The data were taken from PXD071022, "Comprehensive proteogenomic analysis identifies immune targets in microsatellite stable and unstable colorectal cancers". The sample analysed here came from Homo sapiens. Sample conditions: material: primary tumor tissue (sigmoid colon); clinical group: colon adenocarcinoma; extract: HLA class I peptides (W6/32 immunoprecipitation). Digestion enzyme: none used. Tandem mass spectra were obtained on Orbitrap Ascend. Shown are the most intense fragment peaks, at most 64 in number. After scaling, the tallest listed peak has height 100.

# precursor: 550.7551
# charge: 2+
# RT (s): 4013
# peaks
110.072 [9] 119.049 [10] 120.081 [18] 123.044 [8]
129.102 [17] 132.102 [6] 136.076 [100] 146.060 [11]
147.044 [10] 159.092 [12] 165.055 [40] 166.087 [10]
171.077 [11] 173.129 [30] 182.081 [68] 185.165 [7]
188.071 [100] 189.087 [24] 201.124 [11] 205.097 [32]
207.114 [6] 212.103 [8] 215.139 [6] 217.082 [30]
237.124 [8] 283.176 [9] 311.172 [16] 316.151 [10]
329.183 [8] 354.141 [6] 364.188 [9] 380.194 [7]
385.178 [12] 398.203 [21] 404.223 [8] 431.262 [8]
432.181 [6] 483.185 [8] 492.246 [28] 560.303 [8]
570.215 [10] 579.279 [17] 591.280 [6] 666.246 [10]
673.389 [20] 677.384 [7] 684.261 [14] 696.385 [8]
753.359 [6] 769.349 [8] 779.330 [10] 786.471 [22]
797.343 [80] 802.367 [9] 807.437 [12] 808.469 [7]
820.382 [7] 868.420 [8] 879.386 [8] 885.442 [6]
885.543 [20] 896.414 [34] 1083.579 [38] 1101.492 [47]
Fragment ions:
* 205.10 = y1 +W
* 217.08 = b2 +SE
* 354.14 = b3 +H
* 483.19 = b4 +E
* 570.22 = b5 +S
* 684.26 = b6 +N
* 797.34 = b7 +L
* 896.41 = b8 +V
* 666.25 = b6-H2O
* 779.33 = b7-H2O
* 879.39 = b8-NH3
* 189.09 = a2
* 769.35 = a7
* 868.42 = a8
* 110.07 = imm H
* 159.09 = imm W
Plausible peptides:
  SEHESNLVW | very strong
Modifications: none
Molecular formula: C48H69N13O17
Calculated mass: 1099.4934 Da
Error: +2.0 ppm
Intensity explained: 26%
Backbone bonds with an ion: 7 of 8
Organism: Homo sapiens
Measured neutral mass: 1099.496 Da
Probably co-isolated: SEVILENGKL/2 at m/z 551.31, with y1 132.10, b3 316.15, y4 431.26, y5 560.30, y6 673.39, y7 786.47, y8 885.54